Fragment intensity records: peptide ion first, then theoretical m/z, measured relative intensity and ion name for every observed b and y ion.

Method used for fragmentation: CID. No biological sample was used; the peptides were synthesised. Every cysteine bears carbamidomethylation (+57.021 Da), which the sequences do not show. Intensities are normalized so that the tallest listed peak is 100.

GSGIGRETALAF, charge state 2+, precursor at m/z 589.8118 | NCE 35
507.272: 100 <b11^2+>
942.500: 47 <b10>
237.123: 17 <y2>
471.754: 16 <b10^2+>
829.416: 15 <b9>
1013.537: 14 <b11>
489.274: 12 <y9^2+>
864.457: 8 <y8>
758.379: 7 <b8>
421.245: 4 <y4>
350.207: 3 <y3>
517.785: 3 <y10^2+>
528.289: 3 <b6>
561.301: 3 <y11^2+>
657.331: 3 <b7>
415.212: 2 <b9^2+>
432.732: 2 <y8^2+>
522.292: 2 <y5>

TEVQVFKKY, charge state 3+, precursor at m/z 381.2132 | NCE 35
456.271: 100 <y7^2+>
520.792: 17 <y8^2+>
231.098: 12 <b2>
406.737: 3 <y6^2+>
684.408: 2 <y5>
585.340: 1 <y4>

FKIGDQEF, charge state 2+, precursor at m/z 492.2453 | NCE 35
708.320: 100 <y6>
818.404: 59 <b7>
276.171: 50 <b2>
166.086: 31 <y1>
409.706: 28 <b7^2+>
689.362: 13 <b6>
389.255: 10 <b3>
446.276: 10 <b4>
561.303: 10 <b5>
418.711: 9 <y7^2+>
538.214: 7 <y4>
423.187: 6 <y3>
595.236: 6 <y5>
836.415: 5 <y7>
295.129: 4 <y2>
345.184: 2 <b6^2+>

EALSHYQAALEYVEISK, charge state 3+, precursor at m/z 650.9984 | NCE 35
738.403: 100 <y6>
867.446: 74 <y7>
607.296: 53 <b11^2+>
575.340: 36 <y5>
542.775: 35 <b10^2+>
859.425: 32 <b15^2+>
476.271: 25 <y4>
802.883: 25 <b14^2+>
490.769: 23 <y8^2+>
980.530: 23 <y8>
688.828: 21 <b12^2+>
486.233: 17 <b9^2+>
902.941: 13 <b16^2+>
234.145: 11 <y2>
347.229: 11 <y3>
875.954: 9 <y15^2+>
819.412: 6 <y14^2+>
971.458: 6 <b9>
526.287: 5 <y9^2+>
369.705: 4 <y6^2+>
434.227: 4 <y7^2+>
538.262: 4 <b5>
561.806: 4 <y10^2+>
625.835: 4 <y11^2+>
1051.567: 4 <y9>
450.714: 3 <b8^2+>
775.896: 3 <y13^2+>
829.384: 3 <b7>
900.421: 3 <b8>
1084.542: 3 <b10>
314.171: 2 <b3>
707.367: 2 <y12^2+>
1122.604: 2 <y10>
701.325: 1 <b6>

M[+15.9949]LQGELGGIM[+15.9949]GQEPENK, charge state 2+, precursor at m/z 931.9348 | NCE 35
1175.536: 100 <y11>
487.251: 90 <y4>
1376.618: 86 <b13>
801.374: 66 <y7>
948.409: 48 <y8>
1118.515: 40 <y10>
1288.620: 40 <y12>
1474.684: 32 <y14>
802.376: 27 <b8>
915.460: 27 <b9>
1062.496: 26 <b10>
616.294: 23 <y5>
1247.576: 23 <b12>
688.333: 20 <b6>
1119.517: 18 <b11>
389.185: 11 <b3>
575.249: 11 <b5>
745.355: 10 <b7>
1061.493: 10 <y9>
1602.743: 10 <y15>
1417.663: 6 <y13>
1716.757: 5 <b16>
737.846: 4 <y14^2+>
390.198: 3 <y3>
744.352: 3 <y6>
858.417: 3 <y16^2+>
261.127: 2 <b2>
446.207: 2 <b4>
559.761: 2 <y10^2+>
1473.671: 2 <b14>
644.814: 1 <y12^2+>

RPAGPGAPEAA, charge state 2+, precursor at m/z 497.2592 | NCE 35
452.735: 100 <b10^2+>
607.331: 68 <b7>
387.187: 35 <y4>
417.217: 15 <b9^2+>
833.426: 13 <b9>
479.272: 5 <b5>
254.161: 3 <b2>
352.696: 3 <b8^2+>
612.299: 3 <y7>
669.320: 3 <y8>
161.092: 2 <y2>
325.198: 2 <b3>
382.220: 2 <b4>
458.225: 2 <y5>
536.294: 2 <b6>
740.357: 2 <y9>

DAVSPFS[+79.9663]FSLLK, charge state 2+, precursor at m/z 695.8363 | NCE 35
1018.392: 100 <b9>
1105.533: 82 <y9>
553.270: 40 <y9^2+>
602.804: 40 <y10^2+>
373.172: 36 <b4>
509.754: 33 <y8^2+>
286.140: 30 <b3>
638.323: 17 <y11^2+>
921.448: 16 <y7>
774.380: 11 <y6>
461.228: 9 <y7^2+>
617.293: 9 <b6>
607.381: 8 <y5>
1244.560: 7 <b11>
1204.601: 4 <y10>
470.225: 3 <b5>
784.291: 3 <b7>
1131.476: 2 <b10>
260.197: 1 <y2>
931.360: 1 <b8>

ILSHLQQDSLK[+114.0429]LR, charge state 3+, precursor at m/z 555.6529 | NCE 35
719.892: 100 <y11^2+>
530.341: 56 <y3>
511.767: 27 <b9^2+>
314.207: 23 <b3>
643.425: 22 <y4>
776.434: 18 <y12^2+>
288.203: 17 <y2>
730.457: 16 <y5>
689.378: 15 <b11^2+>
692.409: 13 <b6>
468.251: 11 <b8^2+>
845.484: 11 <y6>
365.732: 9 <y5^2+>
676.376: 9 <y10^2+>
227.175: 8 <b2>
935.495: 7 <b8>
745.920: 6 <b12^2+>
175.119: 5 <y1>
410.737: 5 <b7^2+>
451.266: 5 <b4>
487.275: 5 <y7^2+>
1022.527: 5 <b9>
322.216: 4 <y4^2+>
423.246: 4 <y6^2+>
564.350: 4 <b5>
607.846: 4 <y9^2+>
820.468: 3 <b7>
1135.611: 3 <b10>
226.137: 2 <b4^2+>
265.674: 2 <y3^2+>
346.708: 2 <b6^2+>
973.543: 2 <y7>
568.309: 1 <b10^2+>

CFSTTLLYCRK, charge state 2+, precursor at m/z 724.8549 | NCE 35
626.308: 100 <y4>
739.392: 64 <y5>
1141.603: 60 <y9>
852.476: 53 <y6>
571.305: 47 <y9^2+>
953.524: 38 <y7>
463.245: 34 <y3>
395.138: 25 <b3>
1054.571: 25 <y8>
644.840: 21 <y10^2+>
823.402: 19 <b7>
308.106: 17 <b2>
710.318: 17 <b6>
597.234: 15 <b5>
651.802: 13 <b10^2+>
1302.597: 13 <b10>
527.789: 9 <y8^2+>
303.214: 8 <y2>
496.186: 6 <b4>
477.266: 4 <y7^2+>
986.465: 4 <b8>
1146.496: 4 <b9>

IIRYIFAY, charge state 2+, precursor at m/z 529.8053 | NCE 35
877.529: 100 <b7>
439.268: 59 <b7^2+>
182.081: 50 <y1>
806.492: 48 <b6>
659.424: 42 <b5>
253.118: 25 <y2>
400.187: 23 <y3>
383.277: 16 <b3>
832.435: 16 <y6>
416.721: 6 <y6^2+>
513.271: 5 <y4>
676.334: 5 <y5>
227.175: 4 <b2>
473.263: 3 <y7^2+>
546.340: 3 <b4>
403.750: 2 <b6^2+>
945.519: 2 <y7>

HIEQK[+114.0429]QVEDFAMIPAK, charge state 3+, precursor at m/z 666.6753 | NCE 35
842.412: 100 <b13^2+>
315.203: 85 <y3>
1021.502: 65 <y9>
785.870: 57 <b12^2+>
777.433: 56 <y7>
489.262: 53 <b7^2+>
892.460: 53 <y8>
630.364: 50 <y6>
559.327: 43 <y5>
553.783: 40 <b8^2+>
611.297: 39 <b9^2+>
508.251: 35 <b4>
1120.571: 30 <y10>
720.349: 28 <b11^2+>
428.287: 25 <y4>
439.728: 24 <b6^2+>
878.448: 23 <b6>
251.150: 18 <b2>
750.389: 18 <b5>
315.686: 16 <y6^2+>
624.818: 16 <y11^2+>
684.831: 16 <b10^2+>
926.457: 13 <b15^2+>
380.193: 12 <b3>
560.789: 11 <y10^2+>
874.438: 10 <y14^2+>
375.698: 9 <b5^2+>
890.938: 9 <b14^2+>
745.887: 8 <y12^2+>
977.516: 8 <b7>
930.980: 7 <y15^2+>
809.917: 6 <y13^2+>
389.220: 5 <y7^2+>
511.255: 4 <y9^2+>
1106.559: 4 <b8>
218.150: 3 <y2>
446.733: 3 <y8^2+>
1248.629: 3 <y11>
280.167: 1 <y5^2+>
1221.586: 1 <b9>

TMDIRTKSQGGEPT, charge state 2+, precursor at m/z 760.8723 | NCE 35
587.315: 100 <y11^2+>
652.817: 92 <b12^2+>
1304.626: 83 <b12>
701.343: 52 <b13^2+>
588.262: 48 <y6>
846.450: 36 <b7>
644.828: 23 <y12^2+>
1061.541: 23 <b9>
617.308: 18 <b5>
710.348: 11 <y13^2+>
348.122: 10 <b3>
217.118: 9 <y2>
675.294: 9 <y7>
904.437: 9 <y9>
1175.584: 8 <b11>
718.355: 7 <b6>
1060.538: 7 <y10>
1288.649: 7 <y12>
933.482: 6 <b8>
803.389: 5 <y8>
1118.562: 5 <b10>
423.729: 4 <b7^2+>
1173.622: 4 <y11>
460.204: 3 <y5>
461.206: 3 <b4>
233.095: 2 <b2>
452.722: 2 <y9^2+>
467.245: 2 <b8^2+>
531.274: 2 <b9^2+>
559.785: 1 <b10^2+>

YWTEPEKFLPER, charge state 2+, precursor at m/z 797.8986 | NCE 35
1015.557: 100 <y8>
789.462: 33 <y6>
1245.647: 31 <y10>
623.327: 21 <y10^2+>
661.367: 18 <y5>
716.367: 18 <y11^2+>
350.150: 17 <b2>
401.214: 17 <y3>
514.298: 13 <y4>
1144.600: 13 <y9>
1194.583: 13 <b9>
508.282: 12 <y8^2+>
451.198: 7 <b3>
1420.678: 6 <b11>
1081.499: 5 <b8>
580.240: 4 <b4>
918.504: 3 <y7>
572.803: 2 <y9^2+>
934.430: 2 <b7>
304.162: 1 <y2>